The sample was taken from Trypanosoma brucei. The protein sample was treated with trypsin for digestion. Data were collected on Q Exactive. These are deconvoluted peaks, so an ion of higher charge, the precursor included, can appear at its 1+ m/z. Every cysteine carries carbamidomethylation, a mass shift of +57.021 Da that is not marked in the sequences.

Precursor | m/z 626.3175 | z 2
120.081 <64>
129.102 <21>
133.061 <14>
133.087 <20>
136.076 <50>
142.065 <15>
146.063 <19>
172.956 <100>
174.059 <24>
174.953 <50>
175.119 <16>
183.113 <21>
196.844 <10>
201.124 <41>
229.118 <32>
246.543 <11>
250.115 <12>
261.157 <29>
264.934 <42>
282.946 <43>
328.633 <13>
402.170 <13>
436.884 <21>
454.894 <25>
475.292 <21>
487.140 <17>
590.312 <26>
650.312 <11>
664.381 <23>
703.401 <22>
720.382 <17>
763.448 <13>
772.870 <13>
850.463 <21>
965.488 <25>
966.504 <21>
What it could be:
* [Acetyl]-MLDFLDTINK [very high, 99%]
Molecular formula: C56H90N12O18S
Calculated monoisotopic mass: 1250.6217 Da
Mass error: -1.0 ppm
Matched intensity: 30%
Organism: Trypanosoma brucei
Measured neutral mass: 1250.620 Da
Residues the ladder does not order: T7-I8, N9-K10
Fragment ions:
120.081	imm(F)
129.102	y1-H2O+
146.063	a1+
174.059	b1+
261.157	y2+
402.170	b3+
475.292	y4+
590.312	y5+
703.401	y6+
850.463	y7+
965.488	y8+